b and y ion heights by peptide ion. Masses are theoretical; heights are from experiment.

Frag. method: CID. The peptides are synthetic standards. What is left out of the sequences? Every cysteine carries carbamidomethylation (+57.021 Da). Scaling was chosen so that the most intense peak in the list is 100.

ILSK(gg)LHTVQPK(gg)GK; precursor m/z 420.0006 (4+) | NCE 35
204.134	11	y2+
227.175	13	b2+
272.166	19	y4++
314.207	5	b3+
336.195	4	y5++
378.893	17	b9+++
403.748	2	b6++
411.243	12	b10+++
436.253	1	y7++
446.272	8	y3+
455.265	11	y10+++
484.276	100	y11+++
491.956	17	b11+++
503.806	6	b8++
504.783	1	y8++
510.963	6	b12+++
521.970	50	y12+++
543.325	31	y4+
556.345	1	b4+
561.325	2	y9++
567.835	15	b9++
616.362	2	b10++
669.429	3	b5+
671.383	2	y5+

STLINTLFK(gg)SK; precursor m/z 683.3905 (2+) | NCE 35
234.145	8	y2+
302.171	16	b3+
415.255	17	b4+
476.283	33	y3+
529.298	5	b5+
532.809	11	y8++
566.822	1	b9++
589.351	35	y9++
623.351	67	y4+
630.346	10	b6+
639.874	3	y10++
736.435	31	y5+
743.430	8	b7+
837.483	35	y6+
890.498	6	b8+
951.526	100	y7+
1064.610	27	y8+
1132.636	15	b9+
1177.694	5	y9+
1219.668	8	b10+

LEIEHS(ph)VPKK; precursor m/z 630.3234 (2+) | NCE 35
243.134	28	b2+
275.208	5	y2+
356.218	8	b3+
372.261	100	y3+
388.197	5	y6++
395.163	2	b6++
471.329	23	y4+
485.261	22	b4+
509.260	55	y8++
557.271	9	b9++
573.781	15	y9++
622.320	52	b5+
638.327	7	y5+
775.386	30	y6+
789.318	13	b6+
888.386	24	b7+
904.429	8	y7+
1017.513	13	y8+
1113.534	19	b9+